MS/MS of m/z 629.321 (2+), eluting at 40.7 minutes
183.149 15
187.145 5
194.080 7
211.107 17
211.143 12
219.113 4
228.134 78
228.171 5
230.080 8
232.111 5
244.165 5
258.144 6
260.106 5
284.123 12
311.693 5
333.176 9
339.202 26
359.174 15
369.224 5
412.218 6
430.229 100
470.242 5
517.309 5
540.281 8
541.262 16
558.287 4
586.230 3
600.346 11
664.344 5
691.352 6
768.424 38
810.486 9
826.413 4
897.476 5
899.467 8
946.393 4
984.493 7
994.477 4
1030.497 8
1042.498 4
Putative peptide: VQMMPLQPGEK [0.99]
Modified residues: none
Calculated monoisotopic mass: 1256.6257 Da
Cleavages seen: 6 of 10
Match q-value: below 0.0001
Protein: Dynein heavy chain, cytoplasmic (LMXM_25_0980, E9AXH6)
Position in protein: 4150-4160
Taxon: Leishmania mexicana
Fragment assignments: 430.229 (y4) | 228.134 (b2) | 768.424 (y7) | 339.202 (PLQ internal) | 211.107 (b2-NH3) | 541.262 (y5-NH3) | 183.149 (PL-CO internal) | 359.174 (b3) | 211.143 (PL internal) | 284.123 (PGE internal) | 333.176 (y3) | 540.281 (y5-H2O) | 899.467 (y8) | 1030.497 (y9) | 412.218 (y4-H2O) | 258.144 (y2-H2O) | 470.242 (MPLQ internal) | 260.106 (QM internal) | 232.111 (QM-CO internal) | 558.287 (y5)

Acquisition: Organism(s): Leishmania mexicana MHOM/GT/2001/U1103. Sample conditions: strain: MHOM/GT/2001/U1103 Cas9 T7; material: flagellar skeletons (axonemes) of promastigotes; genotype: parental (Cas9 T7); extract: detergent- and salt-insoluble flagellar skeleton fraction. The digest was prepared with trypsin. Mass spectrometer: Q Exactive. Fragmentation method: HCD.